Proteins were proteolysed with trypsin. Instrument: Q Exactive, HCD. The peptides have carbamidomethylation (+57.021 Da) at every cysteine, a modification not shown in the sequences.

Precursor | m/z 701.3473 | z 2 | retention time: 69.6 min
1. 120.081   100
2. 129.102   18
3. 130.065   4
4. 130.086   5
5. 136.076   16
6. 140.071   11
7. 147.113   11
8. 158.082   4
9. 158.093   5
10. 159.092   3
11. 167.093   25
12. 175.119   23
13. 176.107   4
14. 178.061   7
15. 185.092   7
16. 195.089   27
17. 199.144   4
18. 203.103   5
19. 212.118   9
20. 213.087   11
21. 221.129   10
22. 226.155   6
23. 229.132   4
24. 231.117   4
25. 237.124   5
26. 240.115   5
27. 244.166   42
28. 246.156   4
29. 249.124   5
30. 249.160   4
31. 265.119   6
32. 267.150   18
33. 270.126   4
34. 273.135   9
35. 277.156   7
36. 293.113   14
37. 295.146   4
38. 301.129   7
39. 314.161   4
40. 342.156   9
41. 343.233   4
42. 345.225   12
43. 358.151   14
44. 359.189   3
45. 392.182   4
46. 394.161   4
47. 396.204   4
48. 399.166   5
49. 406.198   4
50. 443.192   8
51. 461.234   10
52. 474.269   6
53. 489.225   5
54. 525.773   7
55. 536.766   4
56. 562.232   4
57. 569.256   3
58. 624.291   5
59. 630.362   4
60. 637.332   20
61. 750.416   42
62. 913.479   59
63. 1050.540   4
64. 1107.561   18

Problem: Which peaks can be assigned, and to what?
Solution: 120.081 [Imm-F], 136.076 [Imm-Y], 158.093 [y1-NH3], 167.093 [int GH-CO], 175.119 [y1], 195.089 [int GH], 229.132 [y2-NH3], 246.156 [y2], 249.160 [int YL-CO], 265.119 [int YE-CO], 267.150 [a2], 273.135 [int HY-CO], 277.156 [int YL], 293.113 [int YE], 295.146 [b2], 301.129 [int HY], 342.156 [int FGH], 345.225 [y3], 358.151 [int GHY], 392.182 [int YEV], 406.198 [int LYE], 461.234 [a4], 474.269 [y4], 489.225 [b4], 525.773 [y8++], 637.332 [y5], 750.416 [y6], 913.479 [y7], 1050.540 [y8], 1107.561 [y9]

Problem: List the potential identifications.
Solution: FFGHYLYEVAR
Confidence: very likely, 90%
Other contenders: n/a